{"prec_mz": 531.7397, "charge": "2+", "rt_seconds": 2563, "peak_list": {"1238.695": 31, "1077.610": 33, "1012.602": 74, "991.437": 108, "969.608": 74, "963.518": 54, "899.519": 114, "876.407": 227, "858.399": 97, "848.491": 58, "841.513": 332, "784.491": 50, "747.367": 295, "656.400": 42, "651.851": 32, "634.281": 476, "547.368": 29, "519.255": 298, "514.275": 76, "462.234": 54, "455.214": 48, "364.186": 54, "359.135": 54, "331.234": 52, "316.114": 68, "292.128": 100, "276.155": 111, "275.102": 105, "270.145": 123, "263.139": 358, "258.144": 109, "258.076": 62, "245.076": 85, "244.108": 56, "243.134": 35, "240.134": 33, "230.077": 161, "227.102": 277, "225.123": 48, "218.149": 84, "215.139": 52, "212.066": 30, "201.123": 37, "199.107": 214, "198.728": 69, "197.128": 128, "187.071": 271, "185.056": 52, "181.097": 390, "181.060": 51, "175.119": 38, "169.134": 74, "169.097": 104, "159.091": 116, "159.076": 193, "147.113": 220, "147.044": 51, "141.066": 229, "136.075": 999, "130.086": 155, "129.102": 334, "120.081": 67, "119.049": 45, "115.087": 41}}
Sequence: ADELDGWEK (prob. 99%)
Modifications: none; Formula: C46H67N11O18; Matched intensity: 37%; Measured neutral mass: 1061.465 Da; Stretches of unproven order: none
Matched peaks: 634.281: y5; 129.102: y1-H2O; 519.255: y4; 747.367: y6; 187.071: b2; 876.407: y7; 147.113: y1; 159.076: a2; 130.086: y1-NH3; 159.091: Imm-W; 276.155: y2; 258.144: y2-H2O; 991.437: y8; 858.399: y7-H2O; 316.114: b3; 359.135: DGW internal; 462.234: y3

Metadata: The sample analysed here came from Schistosoma mansoni. Sample conditions: material: esophageal fragment of adult worm; time: adult, 45 days after mouse infection. Digested with trypsin. MS used: Q Exactive HF.